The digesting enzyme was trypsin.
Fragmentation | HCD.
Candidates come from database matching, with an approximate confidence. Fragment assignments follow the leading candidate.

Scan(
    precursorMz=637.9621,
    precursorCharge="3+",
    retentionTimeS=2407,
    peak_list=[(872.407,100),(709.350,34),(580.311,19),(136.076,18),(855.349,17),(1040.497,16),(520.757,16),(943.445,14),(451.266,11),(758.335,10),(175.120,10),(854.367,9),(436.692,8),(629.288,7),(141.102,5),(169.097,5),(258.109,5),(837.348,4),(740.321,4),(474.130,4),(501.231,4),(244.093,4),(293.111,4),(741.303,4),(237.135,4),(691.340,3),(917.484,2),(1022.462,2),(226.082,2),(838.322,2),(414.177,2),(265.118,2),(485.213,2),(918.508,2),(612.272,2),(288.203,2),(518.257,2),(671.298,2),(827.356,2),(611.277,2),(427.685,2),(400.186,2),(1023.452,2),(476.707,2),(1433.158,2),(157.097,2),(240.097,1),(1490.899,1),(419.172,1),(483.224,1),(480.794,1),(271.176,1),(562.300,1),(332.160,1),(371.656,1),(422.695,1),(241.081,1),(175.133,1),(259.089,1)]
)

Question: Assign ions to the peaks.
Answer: 136.076 (immonium Y); 141.102 (int. PA-CO); 157.097 (a2+); 169.097 (int. PA); 175.120 (y1+); 226.082 (int. EN-H2O); 240.097 (int. QE-H2O); 244.093 (int. EN); 258.109 (int. QE); 265.118 (int. YE-CO); 271.176 (y2-NH3+); 288.203 (y2+); 293.111 (int. YE); 332.160 (int. PAY); 400.186 (b4+); 451.266 (y3+); 483.224 (b5-H2O+); 501.231 (b5+); 520.757 (y8++); 562.300 (y4-H2O+); 580.311 (y4+); 611.277 (b6-H2O+); 612.272 (b6-NH3+); 629.288 (b6+); 671.298 (int. PTNTQE); 691.340 (y5-H2O+); 709.350 (y5+); 740.321 (b7-H2O+); 741.303 (b7-NH3+); 758.335 (b7+); 854.367 (b8-H2O+); 855.349 (b8-NH3+); 872.407 (y6+); 943.445 (y7+); 1022.462 (b10-H2O+); 1023.452 (b10-NH3+); 1040.497 (y8+)

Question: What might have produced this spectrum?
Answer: SPTNTQENPAYEEYIR, 99%

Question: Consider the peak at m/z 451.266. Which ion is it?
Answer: The signal at m/z 451.266 is annotated y3+: the last 3 residues (YIR), charge 1+.

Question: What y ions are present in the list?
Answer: y1, y2, y3, y4, y5, y6, y7 and y8.

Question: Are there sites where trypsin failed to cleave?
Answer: The peptide contains none.